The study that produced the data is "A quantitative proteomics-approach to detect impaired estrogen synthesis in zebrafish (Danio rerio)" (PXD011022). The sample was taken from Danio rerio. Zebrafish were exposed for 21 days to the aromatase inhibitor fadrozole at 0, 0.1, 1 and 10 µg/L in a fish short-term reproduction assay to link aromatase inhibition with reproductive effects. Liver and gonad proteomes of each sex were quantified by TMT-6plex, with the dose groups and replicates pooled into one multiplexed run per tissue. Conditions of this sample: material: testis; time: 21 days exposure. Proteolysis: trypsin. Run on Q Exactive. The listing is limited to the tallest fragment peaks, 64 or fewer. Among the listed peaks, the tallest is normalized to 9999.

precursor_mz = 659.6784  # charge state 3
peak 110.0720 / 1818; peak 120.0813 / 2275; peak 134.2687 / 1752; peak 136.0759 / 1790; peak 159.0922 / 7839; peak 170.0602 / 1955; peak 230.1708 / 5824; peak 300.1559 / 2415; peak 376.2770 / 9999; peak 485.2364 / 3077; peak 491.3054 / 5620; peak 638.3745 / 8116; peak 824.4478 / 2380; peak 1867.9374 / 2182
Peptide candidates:
1. [Acetyl]-SGLQGLAQENIWFDK[TMT6plex], probability 90%
Formula: C87[13C]4H138N21[15N]O27
Measured neutral mass: 1976.013 Da
Residues whose order the peaks leave open: S1-L3, Q4-G5, L6-I11
Fragment annotation: 376.2770 [y1]; 491.3054 [y2]; 638.3745 [y3]; 824.4478 [y4]; 300.1559 [b3]; 485.2364 [b5]; 120.0813 [imm F]; 159.0922 [imm W]; 230.1708 [whole tag]